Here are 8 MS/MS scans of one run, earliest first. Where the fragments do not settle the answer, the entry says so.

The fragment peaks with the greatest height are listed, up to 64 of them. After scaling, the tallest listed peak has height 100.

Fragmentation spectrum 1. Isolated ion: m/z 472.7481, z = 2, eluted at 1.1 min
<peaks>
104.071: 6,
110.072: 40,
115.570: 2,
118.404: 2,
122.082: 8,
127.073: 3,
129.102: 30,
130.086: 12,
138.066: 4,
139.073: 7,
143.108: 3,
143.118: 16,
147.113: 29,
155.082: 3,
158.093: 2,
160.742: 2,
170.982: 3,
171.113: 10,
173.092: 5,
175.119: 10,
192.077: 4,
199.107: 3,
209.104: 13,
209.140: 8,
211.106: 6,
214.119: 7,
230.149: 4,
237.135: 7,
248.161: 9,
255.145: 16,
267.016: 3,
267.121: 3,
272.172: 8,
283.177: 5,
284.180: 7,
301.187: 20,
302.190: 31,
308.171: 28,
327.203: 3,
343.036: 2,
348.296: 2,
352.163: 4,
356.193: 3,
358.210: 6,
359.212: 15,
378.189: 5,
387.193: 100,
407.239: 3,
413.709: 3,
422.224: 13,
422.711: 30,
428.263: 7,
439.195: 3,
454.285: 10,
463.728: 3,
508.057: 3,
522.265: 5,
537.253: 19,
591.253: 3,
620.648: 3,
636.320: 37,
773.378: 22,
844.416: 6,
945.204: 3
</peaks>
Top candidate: VAHVDSSTK with an M+1 precursor
Probability: 0.99
Alternative assignments: none
Fragment annotation:
<peaks>
104.071: 6 <?>,
110.072: 40 <Imm-H>,
115.570: 2 <?>,
118.404: 2 <?>,
122.082: 8 <?>,
127.073: 3 <?>,
129.102: 30 <y(1)-H2O>,
130.086: 12 <y(1)-NH3>,
138.066: 4 <?>,
139.073: 7 <?>,
143.108: 3 <?>,
143.118: 16 <a(2)>,
147.113: 29 <y(1)>,
155.082: 3 <?>,
158.093: 2 <?>,
160.742: 2 <?>,
170.982: 3 <?>,
171.113: 10 <b(2)>,
173.092: 5 <?>,
175.119: 10 <?>,
192.077: 4 <?>,
199.107: 3 <?>,
209.104: 13 <internal-AH>,
209.140: 8 <internal-HV-CO>,
211.106: 6 <?>,
214.119: 7 <?>,
230.149: 4 <y(2)-H2O>,
237.135: 7 <internal-HV>,
248.161: 9 <y(2)>,
255.145: 16 <?>,
267.016: 3 <?>,
267.121: 3 <?>,
272.172: 8 <?>,
283.177: 5 <?>,
284.180: 7 <?>,
301.187: 20 <?>,
302.190: 31 <?>,
308.171: 28 <b(3)>,
327.203: 3 <?>,
343.036: 2 <?>,
348.296: 2 <?>,
352.163: 4 <internal-HVD>,
356.193: 3 <?>,
358.210: 6 <?>,
359.212: 15 <?>,
378.189: 5 <y(7)-H2O^2>,
387.193: 100 <y(7)^2>,
407.239: 3 <b(4)>,
413.709: 3 <y(8)-H2O^2>,
422.224: 13 <y(4)>,
422.711: 30 <y(8)^2>,
428.263: 7 <?>,
439.195: 3 <internal-HVDS>,
454.285: 10 <?>,
463.728: 3 <precursor-NH3^2>,
508.057: 3 <?>,
522.265: 5 <b(5)>,
537.253: 19 <y(5)>,
591.253: 3 <?>,
620.648: 3 <?>,
636.320: 37 <y(6)>,
773.378: 22 <y(7)>,
844.416: 6 <y(8)>,
945.204: 3 <?>
</peaks>

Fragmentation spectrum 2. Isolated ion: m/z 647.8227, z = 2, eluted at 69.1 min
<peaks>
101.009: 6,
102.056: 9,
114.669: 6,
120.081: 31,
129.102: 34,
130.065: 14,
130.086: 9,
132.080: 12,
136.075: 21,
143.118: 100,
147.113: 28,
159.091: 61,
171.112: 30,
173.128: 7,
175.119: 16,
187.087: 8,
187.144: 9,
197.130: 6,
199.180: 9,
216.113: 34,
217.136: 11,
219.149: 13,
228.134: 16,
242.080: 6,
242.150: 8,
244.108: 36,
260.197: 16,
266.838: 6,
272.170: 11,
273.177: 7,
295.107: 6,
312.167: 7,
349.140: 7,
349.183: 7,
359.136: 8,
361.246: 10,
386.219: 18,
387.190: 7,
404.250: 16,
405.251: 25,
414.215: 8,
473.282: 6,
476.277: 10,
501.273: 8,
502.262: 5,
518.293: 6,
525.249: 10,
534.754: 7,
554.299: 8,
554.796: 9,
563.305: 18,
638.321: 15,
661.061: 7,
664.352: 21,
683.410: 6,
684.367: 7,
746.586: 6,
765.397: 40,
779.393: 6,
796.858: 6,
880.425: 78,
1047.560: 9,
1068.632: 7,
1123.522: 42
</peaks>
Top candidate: GLGWDTTSDTLK with an M+1 precursor
Probability: 0.99
Alternative assignments: none
Fragment annotation:
<peaks>
101.009: 6 <?>,
102.056: 9 <?>,
114.669: 6 <?>,
120.081: 31 <?>,
129.102: 34 <y(1)-H2O>,
130.065: 14 <?>,
130.086: 9 <y(1)-NH3>,
132.080: 12 <?>,
136.075: 21 <?>,
143.118: 100 <a(2)>,
147.113: 28 <y(1)>,
159.091: 61 <Imm-W>,
171.112: 30 <b(2)>,
173.128: 7 <?>,
175.119: 16 <?>,
187.087: 8 <?>,
187.144: 9 <?>,
197.130: 6 <?>,
199.180: 9 <?>,
216.113: 34 <internal-GW-CO>,
217.136: 11 <?>,
219.149: 13 <?>,
228.134: 16 <b(3)>,
242.080: 6 <?>,
242.150: 8 <?>,
244.108: 36 <internal-GW>,
260.197: 16 <y(2)>,
266.838: 6 <?>,
272.170: 11 <?>,
273.177: 7 <?>,
295.107: 6 <?>,
312.167: 7 <?>,
349.140: 7 <?>,
349.183: 7 <?>,
359.136: 8 <internal-GWD>,
361.246: 10 <y(3)>,
386.219: 18 <a(4)>,
387.190: 7 <?>,
404.250: 16 <?>,
405.251: 25 <?>,
414.215: 8 <b(4)>,
473.282: 6 <?>,
476.277: 10 <y(4)>,
501.273: 8 <?>,
502.262: 5 <?>,
518.293: 6 <?>,
525.249: 10 <y(9)-NH3^2>,
534.754: 7 <?>,
554.299: 8 <?>,
554.796: 9 <?>,
563.305: 18 <y(5)>,
638.321: 15 <precursor-H2O^2>,
661.061: 7 <?>,
664.352: 21 <y(6)>,
683.410: 6 <?>,
684.367: 7 <?>,
746.586: 6 <?>,
765.397: 40 <y(7)>,
779.393: 6 <?>,
796.858: 6 <?>,
880.425: 78 <y(8)>,
1047.560: 9 <?>,
1068.632: 7 <?>,
1123.522: 42 <y(10)>
</peaks>

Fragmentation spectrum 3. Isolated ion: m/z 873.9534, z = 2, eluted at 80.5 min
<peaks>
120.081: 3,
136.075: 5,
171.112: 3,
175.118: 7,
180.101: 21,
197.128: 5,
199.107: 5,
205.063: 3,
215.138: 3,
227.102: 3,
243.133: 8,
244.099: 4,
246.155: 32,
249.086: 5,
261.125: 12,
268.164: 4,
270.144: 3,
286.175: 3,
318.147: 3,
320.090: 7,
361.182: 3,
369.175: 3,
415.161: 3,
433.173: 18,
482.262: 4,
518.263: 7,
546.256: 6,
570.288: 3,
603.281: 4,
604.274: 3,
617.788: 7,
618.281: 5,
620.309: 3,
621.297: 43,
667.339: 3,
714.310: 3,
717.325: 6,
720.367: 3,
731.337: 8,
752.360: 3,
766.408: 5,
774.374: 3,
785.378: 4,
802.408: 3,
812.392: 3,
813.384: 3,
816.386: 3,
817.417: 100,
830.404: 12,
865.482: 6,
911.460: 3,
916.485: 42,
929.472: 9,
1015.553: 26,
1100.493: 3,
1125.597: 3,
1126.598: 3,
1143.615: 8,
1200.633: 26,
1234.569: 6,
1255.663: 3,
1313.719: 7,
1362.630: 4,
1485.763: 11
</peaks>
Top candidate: LM(ox)GDLGQVVPVPYDAR with an M+1 precursor
Probability: 0.99
Alternative assignments: none
Fragment annotation:
<peaks>
120.081: 3 <?>,
136.075: 5 <Imm-Y>,
171.112: 3 <internal-LG>,
175.118: 7 <y(1)>,
180.101: 21 <?>,
197.128: 5 <b(2)-CH4SO>,
199.107: 5 <?>,
205.063: 3 <internal-M(ox)G>,
215.138: 3 <?>,
227.102: 3 <?>,
243.133: 8 <?>,
244.099: 4 <?>,
246.155: 32 <y(2)>,
249.086: 5 <?>,
261.125: 12 <b(2)>,
268.164: 4 <?>,
270.144: 3 <?>,
286.175: 3 <?>,
318.147: 3 <b(3)>,
320.090: 7 <internal-M(ox)GD>,
361.182: 3 <y(3)>,
369.175: 3 <b(4)-CH4SO>,
415.161: 3 <b(4)-H2O>,
433.173: 18 <b(4)>,
482.262: 4 <b(5)-CH4SO>,
518.263: 7 <a(5)>,
546.256: 6 <b(5)>,
570.288: 3 <?>,
603.281: 4 <b(6)>,
604.274: 3 <y(5)-NH3>,
617.788: 7 <?>,
618.281: 5 <?>,
620.309: 3 <?>,
621.297: 43 <y(5)>,
667.339: 3 <b(7)-CH4SO>,
714.310: 3 <b(7)-NH3>,
717.325: 6 <?>,
720.367: 3 <y(6)>,
731.337: 8 <b(7)>,
752.360: 3 <?>,
766.408: 5 <b(8)-CH4SO>,
774.374: 3 <?>,
785.378: 4 <?>,
802.408: 3 <a(8)>,
812.392: 3 <b(8)-H2O>,
813.384: 3 <b(8)-NH3>,
816.386: 3 <?>,
817.417: 100 <y(7)>,
830.404: 12 <b(8)>,
865.482: 6 <?>,
911.460: 3 <b(9)-H2O>,
916.485: 42 <y(8)>,
929.472: 9 <b(9)>,
1015.553: 26 <y(9)>,
1100.493: 3 <?>,
1125.597: 3 <b(11)>,
1126.598: 3 <b(11) M+1>,
1143.615: 8 <y(10)>,
1200.633: 26 <y(11)>,
1234.569: 6 <?>,
1255.663: 3 <?>,
1313.719: 7 <y(12)>,
1362.630: 4 <?>,
1485.763: 11 <y(14)>
</peaks>

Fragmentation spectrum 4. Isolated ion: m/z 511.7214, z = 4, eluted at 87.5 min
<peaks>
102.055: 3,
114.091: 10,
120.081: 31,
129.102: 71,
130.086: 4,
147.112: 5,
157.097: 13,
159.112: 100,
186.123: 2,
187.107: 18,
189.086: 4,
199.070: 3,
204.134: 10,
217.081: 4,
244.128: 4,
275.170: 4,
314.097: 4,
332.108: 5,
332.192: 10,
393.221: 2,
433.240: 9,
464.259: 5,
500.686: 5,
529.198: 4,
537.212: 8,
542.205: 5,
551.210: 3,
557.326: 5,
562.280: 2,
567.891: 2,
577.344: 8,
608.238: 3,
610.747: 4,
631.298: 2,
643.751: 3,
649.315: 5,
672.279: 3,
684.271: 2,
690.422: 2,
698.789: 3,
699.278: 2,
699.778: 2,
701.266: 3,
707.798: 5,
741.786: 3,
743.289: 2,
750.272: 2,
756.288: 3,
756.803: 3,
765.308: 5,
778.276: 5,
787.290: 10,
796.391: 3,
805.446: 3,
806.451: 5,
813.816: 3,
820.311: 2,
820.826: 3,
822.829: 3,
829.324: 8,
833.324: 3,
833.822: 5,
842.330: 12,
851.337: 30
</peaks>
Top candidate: no peptide assigned

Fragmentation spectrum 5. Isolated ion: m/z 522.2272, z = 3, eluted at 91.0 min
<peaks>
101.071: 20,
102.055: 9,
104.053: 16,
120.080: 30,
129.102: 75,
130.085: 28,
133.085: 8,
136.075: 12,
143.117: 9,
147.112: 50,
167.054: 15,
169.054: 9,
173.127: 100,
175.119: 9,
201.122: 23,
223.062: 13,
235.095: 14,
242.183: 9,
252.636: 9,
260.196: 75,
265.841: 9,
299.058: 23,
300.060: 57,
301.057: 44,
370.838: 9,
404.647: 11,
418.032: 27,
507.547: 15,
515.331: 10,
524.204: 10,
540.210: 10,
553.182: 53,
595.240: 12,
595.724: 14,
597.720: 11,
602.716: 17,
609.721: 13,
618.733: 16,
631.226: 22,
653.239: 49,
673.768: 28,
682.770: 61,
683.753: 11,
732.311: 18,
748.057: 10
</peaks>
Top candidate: TVGLDFEGMMADIK with a calcium ion in place of two protons (+37.947 Da) (unlocalised)
Probability: 0.40
Alternative assignments: none
Fragment annotation:
<peaks>
101.071: 20 <?>,
102.055: 9 <?>,
104.053: 16 <Imm-M>,
120.080: 30 <Imm-F>,
129.102: 75 <y(1)-H2O>,
130.085: 28 <y(1)-NH3>,
133.085: 8 <?>,
136.075: 12 <?>,
143.117: 9 <?>,
147.112: 50 <y(1)>,
167.054: 15 <?>,
169.054: 9 <?>,
173.127: 100 <a(2)>,
175.119: 9 <?>,
201.122: 23 <b(2)>,
223.062: 13 <?>,
235.095: 14 <?>,
242.183: 9 <y(2)-H2O>,
252.636: 9 <?>,
260.196: 75 <y(2)>,
265.841: 9 <?>,
299.058: 23 <?>,
300.060: 57 <?>,
301.057: 44 <?>,
370.838: 9 <?>,
404.647: 11 <?>,
418.032: 27 <?>,
507.547: 15 <?>,
515.331: 10 <?>,
524.204: 10 <?>,
540.210: 10 <y(9)^2>,
553.182: 53 <?>,
595.240: 12 <?>,
595.724: 14 <?>,
597.720: 11 <y(10)^2>,
602.716: 17 <?>,
609.721: 13 <?>,
618.733: 16 <?>,
631.226: 22 <?>,
653.239: 49 <?>,
673.768: 28 <y(12)-H2O^2>,
682.770: 61 <y(12)^2>,
683.753: 11 <?>,
732.311: 18 <y(13)^2>,
748.057: 10 <?>
</peaks>

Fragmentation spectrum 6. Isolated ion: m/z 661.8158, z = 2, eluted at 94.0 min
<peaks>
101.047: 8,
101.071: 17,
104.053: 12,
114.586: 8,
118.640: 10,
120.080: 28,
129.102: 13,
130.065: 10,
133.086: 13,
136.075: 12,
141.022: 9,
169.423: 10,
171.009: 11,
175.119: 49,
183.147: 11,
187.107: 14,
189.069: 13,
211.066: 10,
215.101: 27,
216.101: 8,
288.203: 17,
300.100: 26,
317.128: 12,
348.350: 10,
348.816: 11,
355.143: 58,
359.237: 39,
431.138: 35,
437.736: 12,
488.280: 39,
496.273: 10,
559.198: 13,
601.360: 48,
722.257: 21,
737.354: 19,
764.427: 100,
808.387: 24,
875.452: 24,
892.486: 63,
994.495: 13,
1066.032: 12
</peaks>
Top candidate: C(pyrocam)VGMQYLEAIR
Probability: 0.70
Alternative assignments: none
Fragment annotation:
<peaks>
101.047: 8 <?>,
101.071: 17 <Imm-Q>,
104.053: 12 <Imm-M>,
114.586: 8 <?>,
118.640: 10 <?>,
120.080: 28 <?>,
129.102: 13 <?>,
130.065: 10 <?>,
133.086: 13 <?>,
136.075: 12 <Imm-Y>,
141.022: 9 <?>,
169.423: 10 <?>,
171.009: 11 <?>,
175.119: 49 <y(1)>,
183.147: 11 <?>,
187.107: 14 <?>,
189.069: 13 <internal-GM>,
211.066: 10 <?>,
215.101: 27 <?>,
216.101: 8 <?>,
288.203: 17 <y(2)>,
300.100: 26 <b(3)>,
317.128: 12 <internal-GMQ>,
348.350: 10 <?>,
348.816: 11 <?>,
355.143: 58 <?>,
359.237: 39 <y(3)>,
431.138: 35 <b(4)>,
437.736: 12 <y(7)-H2O^2>,
488.280: 39 <y(4)>,
496.273: 10 <?>,
559.198: 13 <b(5)>,
601.360: 48 <y(5)>,
722.257: 21 <b(6)>,
737.354: 19 <?>,
764.427: 100 <y(6)>,
808.387: 24 <?>,
875.452: 24 <y(7)-NH3>,
892.486: 63 <y(7)>,
994.495: 13 <?>,
1066.032: 12 <?>
</peaks>

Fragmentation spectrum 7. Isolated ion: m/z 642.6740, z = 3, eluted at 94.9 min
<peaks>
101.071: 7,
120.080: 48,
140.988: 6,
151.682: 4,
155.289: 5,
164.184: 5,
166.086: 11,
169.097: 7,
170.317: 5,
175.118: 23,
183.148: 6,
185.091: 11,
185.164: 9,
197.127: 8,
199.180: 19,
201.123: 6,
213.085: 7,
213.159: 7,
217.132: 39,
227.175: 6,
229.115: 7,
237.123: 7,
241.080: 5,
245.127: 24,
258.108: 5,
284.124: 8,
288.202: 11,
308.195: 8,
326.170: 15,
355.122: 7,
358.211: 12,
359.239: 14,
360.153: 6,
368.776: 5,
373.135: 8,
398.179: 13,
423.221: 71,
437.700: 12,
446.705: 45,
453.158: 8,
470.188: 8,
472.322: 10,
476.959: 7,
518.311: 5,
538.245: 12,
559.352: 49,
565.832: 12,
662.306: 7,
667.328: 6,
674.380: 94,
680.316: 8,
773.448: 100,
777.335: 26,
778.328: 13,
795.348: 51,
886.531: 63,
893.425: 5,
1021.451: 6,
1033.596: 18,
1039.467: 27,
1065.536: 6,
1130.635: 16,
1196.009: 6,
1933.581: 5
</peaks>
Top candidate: QEDPPLDPFLVDSLAIR with an M+1 precursor
Probability: 0.99
Alternative assignments: none
Fragment annotation:
<peaks>
101.071: 7 <a(1)>,
120.080: 48 <Imm-F>,
140.988: 6 <?>,
151.682: 4 <?>,
155.289: 5 <?>,
164.184: 5 <?>,
166.086: 11 <?>,
169.097: 7 <?>,
170.317: 5 <?>,
175.118: 23 <y(1)>,
183.148: 6 <?>,
185.091: 11 <internal-DP-CO>,
185.164: 9 <internal-LV-CO>,
197.127: 8 <?>,
199.180: 19 <?>,
201.123: 6 <internal-SL>,
213.085: 7 <internal-DP>,
213.159: 7 <internal-LV>,
217.132: 39 <internal-PF-CO>,
227.175: 6 <?>,
229.115: 7 <internal-LD>,
237.123: 7 <?>,
241.080: 5 <b(2)-NH3>,
245.127: 24 <internal-PF>,
258.108: 5 <b(2)>,
284.124: 8 <?>,
288.202: 11 <y(2)>,
308.195: 8 <internal-PPL>,
326.170: 15 <internal-PLD>,
355.122: 7 <b(3)-H2O>,
358.211: 12 <internal-PFL>,
359.239: 14 <y(3)>,
360.153: 6 <internal-DPF>,
368.776: 5 <?>,
373.135: 8 <b(3)>,
398.179: 13 <?>,
423.221: 71 <internal-DPPL>,
437.700: 12 <?>,
446.705: 45 <?>,
453.158: 8 <b(4)-NH3>,
470.188: 8 <b(4)>,
472.322: 10 <y(4)>,
476.959: 7 <?>,
518.311: 5 <?>,
538.245: 12 <?>,
559.352: 49 <y(5)>,
565.832: 12 <y(10)^2>,
662.306: 7 <b(6)-H2O>,
667.328: 6 <?>,
674.380: 94 <y(6)>,
680.316: 8 <b(6)>,
773.448: 100 <y(7)>,
777.335: 26 <b(7)-H2O>,
778.328: 13 <b(7)-NH3>,
795.348: 51 <b(7)>,
886.531: 63 <y(8)>,
893.425: 5 <?>,
1021.451: 6 <b(9)-H2O>,
1033.596: 18 <y(9)>,
1039.467: 27 <b(9)>,
1065.536: 6 <?>,
1130.635: 16 <?>,
1196.009: 6 <?>,
1933.581: 5 <?>
</peaks>

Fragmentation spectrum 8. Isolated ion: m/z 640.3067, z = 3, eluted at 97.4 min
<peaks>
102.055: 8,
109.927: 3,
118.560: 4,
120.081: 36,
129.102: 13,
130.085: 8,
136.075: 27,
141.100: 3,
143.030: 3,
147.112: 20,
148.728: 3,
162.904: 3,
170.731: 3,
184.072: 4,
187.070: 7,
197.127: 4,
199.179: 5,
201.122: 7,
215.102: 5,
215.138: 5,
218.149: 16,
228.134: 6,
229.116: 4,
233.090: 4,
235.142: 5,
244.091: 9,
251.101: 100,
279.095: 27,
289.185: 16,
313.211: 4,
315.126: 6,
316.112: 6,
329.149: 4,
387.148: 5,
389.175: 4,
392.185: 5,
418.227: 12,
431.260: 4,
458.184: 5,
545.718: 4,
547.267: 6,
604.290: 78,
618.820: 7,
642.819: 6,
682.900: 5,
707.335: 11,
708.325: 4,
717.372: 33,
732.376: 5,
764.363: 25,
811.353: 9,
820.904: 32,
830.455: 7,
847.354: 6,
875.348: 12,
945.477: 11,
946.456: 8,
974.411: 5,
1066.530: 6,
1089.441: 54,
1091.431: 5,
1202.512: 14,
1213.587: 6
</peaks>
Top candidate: no peptide assigned

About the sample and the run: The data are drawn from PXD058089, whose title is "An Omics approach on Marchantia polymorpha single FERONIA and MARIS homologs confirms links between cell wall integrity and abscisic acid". Sampled organism(s): Marchantia polymorpha. Sample conditions: run type: fraction series; material: thallus with rhizoids; pooled conditions: Tak-1, Tak-2, Mpfer-1, Mpmri-1; extract: strong cation exchange fractionation; fraction: SCX fraction 6. Digestion enzyme: trypsin. Measured on Q Exactive Plus (HCD).